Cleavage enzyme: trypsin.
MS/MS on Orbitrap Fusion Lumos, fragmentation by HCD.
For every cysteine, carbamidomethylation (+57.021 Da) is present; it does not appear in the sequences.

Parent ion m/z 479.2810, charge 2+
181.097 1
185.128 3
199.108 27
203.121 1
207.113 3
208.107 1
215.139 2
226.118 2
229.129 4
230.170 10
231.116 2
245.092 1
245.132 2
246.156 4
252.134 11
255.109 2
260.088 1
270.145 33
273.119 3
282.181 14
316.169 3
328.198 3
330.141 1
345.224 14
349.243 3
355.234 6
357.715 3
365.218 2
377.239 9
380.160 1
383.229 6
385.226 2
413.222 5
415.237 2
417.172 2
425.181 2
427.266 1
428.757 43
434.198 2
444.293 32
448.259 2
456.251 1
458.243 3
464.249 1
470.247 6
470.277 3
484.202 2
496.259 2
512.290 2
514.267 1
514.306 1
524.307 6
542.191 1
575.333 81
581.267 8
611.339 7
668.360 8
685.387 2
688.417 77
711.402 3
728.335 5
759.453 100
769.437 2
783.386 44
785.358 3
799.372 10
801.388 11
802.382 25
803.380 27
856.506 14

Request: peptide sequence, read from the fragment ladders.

Since the precursor at m/z 479.2810 has charge 2+, its neutral mass is 956.547 Da.

y ladder, read from the C-terminal end, beginning with water plus a proton (19.018):
y2 246.156: +227.138 = a gap consistent with A + R, or L/I + N, or Q + V
y3 345.224: +99.068 = V
y4 444.293: +99.069 = V
y5 575.333: +131.040 = M
y6 688.417: +113.084 = L/I
y7 759.453: +71.036 = A
y8 856.506: +97.053 = P
Subtract the last y ion from the whole peptide (MH+): 101.05 = T

b ladder (N-terminus first), start = proton (1.007):
b2 199.108: +198.101 = a gap consistent with P + T
b3 270.145: +71.037 = A
b4 383.229: +113.084 = L/I
b5 514.267: +131.038 = M

Partial sequence: TPALMVV(227.138 Da). L = Leu or Ile.

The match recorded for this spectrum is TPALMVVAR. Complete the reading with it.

227.138: AR, 227.138 by calculation
Whole peptide: calculated 956.548 Da, measured 956.547.

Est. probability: 99%
Peaks accounted for: [(246.156, "y2"), (345.224, "y3"), (444.293, "y4"), (575.333, "y5"), (688.417, "y6"), (759.453, "y7"), (856.506, "y8"), (428.757, "y8^2"), (199.108, "b2"), (270.145, "b3"), (383.229, "b4"), (514.267, "b5"), (229.129, "y2-NH3"), (328.198, "y3-NH3"), (427.266, "y4-NH3"), (181.097, "b2-H2O"), (252.134, "b3-H2O"), (365.218, "b4-H2O"), (496.259, "b5-H2O"), (355.234, "a4"), (470.277, "p-H2O^2"), (185.128, "int AL"), (203.121, "int MV-CO"), (231.116, "int MV"), (245.132, "int LM"), (282.181, "int PAL"), (316.169, "int ALM"), (413.222, "int PALM"), (415.237, "int ALMV"), (512.290, "int PALMV")]